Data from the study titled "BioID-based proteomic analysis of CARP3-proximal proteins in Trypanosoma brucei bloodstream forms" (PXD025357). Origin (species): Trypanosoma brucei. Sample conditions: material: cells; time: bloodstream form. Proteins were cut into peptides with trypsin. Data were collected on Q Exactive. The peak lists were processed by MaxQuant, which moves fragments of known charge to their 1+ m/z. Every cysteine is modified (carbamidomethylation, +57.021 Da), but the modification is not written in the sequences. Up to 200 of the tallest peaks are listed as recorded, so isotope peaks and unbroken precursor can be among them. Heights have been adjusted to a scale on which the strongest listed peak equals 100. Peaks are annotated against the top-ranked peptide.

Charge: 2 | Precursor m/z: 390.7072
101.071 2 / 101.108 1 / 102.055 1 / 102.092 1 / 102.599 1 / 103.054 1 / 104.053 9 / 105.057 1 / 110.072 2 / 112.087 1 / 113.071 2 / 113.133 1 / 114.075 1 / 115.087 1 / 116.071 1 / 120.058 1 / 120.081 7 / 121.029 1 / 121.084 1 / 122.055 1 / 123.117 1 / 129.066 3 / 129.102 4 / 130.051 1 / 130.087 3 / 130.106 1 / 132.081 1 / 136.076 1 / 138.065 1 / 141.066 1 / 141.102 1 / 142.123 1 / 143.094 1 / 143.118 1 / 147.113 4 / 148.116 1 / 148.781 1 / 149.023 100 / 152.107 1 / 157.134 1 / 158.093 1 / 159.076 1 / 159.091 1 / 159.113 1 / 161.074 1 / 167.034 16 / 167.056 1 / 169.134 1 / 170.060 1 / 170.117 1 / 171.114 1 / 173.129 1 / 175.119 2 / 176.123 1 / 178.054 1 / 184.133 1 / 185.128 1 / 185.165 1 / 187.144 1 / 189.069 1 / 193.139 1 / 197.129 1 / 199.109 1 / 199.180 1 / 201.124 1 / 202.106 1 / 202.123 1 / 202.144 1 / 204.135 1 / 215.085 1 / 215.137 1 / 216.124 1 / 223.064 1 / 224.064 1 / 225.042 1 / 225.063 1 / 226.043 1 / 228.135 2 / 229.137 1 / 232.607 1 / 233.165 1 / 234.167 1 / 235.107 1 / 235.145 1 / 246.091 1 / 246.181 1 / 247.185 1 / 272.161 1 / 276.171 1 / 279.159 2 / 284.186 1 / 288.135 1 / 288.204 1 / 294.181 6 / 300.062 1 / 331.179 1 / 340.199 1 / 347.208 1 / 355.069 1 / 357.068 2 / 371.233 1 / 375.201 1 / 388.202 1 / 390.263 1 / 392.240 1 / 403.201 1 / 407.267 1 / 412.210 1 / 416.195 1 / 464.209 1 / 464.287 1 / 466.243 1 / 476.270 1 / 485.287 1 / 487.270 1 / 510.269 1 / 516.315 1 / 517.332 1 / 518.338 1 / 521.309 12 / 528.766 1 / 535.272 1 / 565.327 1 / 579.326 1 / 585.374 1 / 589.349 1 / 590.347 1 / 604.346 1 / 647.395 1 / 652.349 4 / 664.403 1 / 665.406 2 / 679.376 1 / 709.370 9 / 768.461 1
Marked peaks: 147.113 y1 | 294.181 y2 | 407.267 y3 | 464.287 y4 | 521.309 y5 | 652.349 y6 | 709.370 y7 | 129.066 b2 | 129.102 y1-H2O | 130.087 y1-NH3 | 276.171 y2-H2O | 101.071 a2 | 228.135 int(GGL) | 246.091 int(GMG) | 375.201 int(GGLF) | 101.108 immonium K | 104.053 immonium M | 120.081 immonium F | 105.057 immonium M 13C | 121.084 immonium F 13C | 130.106 y1-H2O 13C | 148.116 y1 13C | 229.137 int(GGL) 13C
Possible sequences: {"AGMGGLFK": 0.99}
PTMs: none | Formula: C35H57N9O9S | Calculated monoisotopic mass: 779.4000 Da | Matched intensity: 30% | Backbone bonds with an ion: 7 of 7 | Protein match: T-complex protein 1 subunit eta (Tb09.211.2570, Q38DP9) | Residues: 547-554 | Species: Trypanosoma brucei